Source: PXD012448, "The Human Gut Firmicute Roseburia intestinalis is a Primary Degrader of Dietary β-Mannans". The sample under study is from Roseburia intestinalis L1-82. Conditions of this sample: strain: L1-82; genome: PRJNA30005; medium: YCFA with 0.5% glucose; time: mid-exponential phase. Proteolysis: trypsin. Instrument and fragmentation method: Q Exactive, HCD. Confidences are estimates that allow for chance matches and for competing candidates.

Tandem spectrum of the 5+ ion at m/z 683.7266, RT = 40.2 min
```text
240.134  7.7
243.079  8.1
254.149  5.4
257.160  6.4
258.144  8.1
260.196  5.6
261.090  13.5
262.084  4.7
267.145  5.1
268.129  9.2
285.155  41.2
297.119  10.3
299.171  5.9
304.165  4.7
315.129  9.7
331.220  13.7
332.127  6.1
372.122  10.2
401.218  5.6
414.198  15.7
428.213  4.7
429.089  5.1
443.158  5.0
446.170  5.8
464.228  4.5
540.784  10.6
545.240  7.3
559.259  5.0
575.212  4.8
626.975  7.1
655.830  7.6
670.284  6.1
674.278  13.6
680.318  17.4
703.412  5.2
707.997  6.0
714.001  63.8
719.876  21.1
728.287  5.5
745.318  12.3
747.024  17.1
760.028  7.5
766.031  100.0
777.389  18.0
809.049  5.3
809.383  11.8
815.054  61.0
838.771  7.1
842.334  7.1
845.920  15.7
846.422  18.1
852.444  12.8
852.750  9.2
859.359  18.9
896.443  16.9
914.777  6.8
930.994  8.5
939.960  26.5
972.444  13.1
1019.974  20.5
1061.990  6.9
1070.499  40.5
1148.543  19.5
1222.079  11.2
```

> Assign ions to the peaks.
y2 +RR = 331.220, y9 2+ = 540.784, y11 2+ +TE = 655.830, y12 2+ +K = 719.876, y13 2+ +D = 777.389, y14 2+ +H = 845.920, y15 2+ +T = 896.443, y16 2+ +S = 939.960, y16 3+ = 626.975, y17 2+ +C(cam) = 1019.974, y17 3+ = 680.318, y18 2+ +T = 1070.499, y18 3+ = 714.001, y19 3+ +V = 747.024, y20 2+ +G = 1148.543, y20 3+ = 766.031, y21 2+ +F = 1222.079, y21 3+ = 815.054, y22 3+ +L = 852.750, b3 +NAV = 285.155, b4 +E = 414.198, b5 +M = 545.240, b6 +E = 674.278, b7 +A = 745.318, b8 +N = 859.359, b9 +L = 972.444, y18-NH3 2+ = 1061.990, b3-H2O = 267.145, b3-NH3 = 268.129, b7-NH3 = 728.287, b8-NH3 = 842.334, a3 = 257.160, int GVT-H2O = 240.134, int EM-H2O = 243.079, int GVT = 258.144, int EM = 261.090, int TC(cam) = 262.084, int EAN-H2O = 297.119, int ANL = 299.171, int FGV = 304.165, int EAN = 315.129, int MEA = 332.127, int EANL = 428.213, int MEAN = 446.170, y14 2+ isotope = 846.422

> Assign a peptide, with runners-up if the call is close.
NAVEMEANLFGVTC(cam)STHDKTEGMTAFLERR
Reliability: 0.99

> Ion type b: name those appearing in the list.
b3, b4, b5, b6, b7, b8 and b9.

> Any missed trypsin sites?
2, on the C-terminal side of K19 and R29.

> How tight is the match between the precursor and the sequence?
We calculate m/z 683.7233, so the error is +4.8 ppm.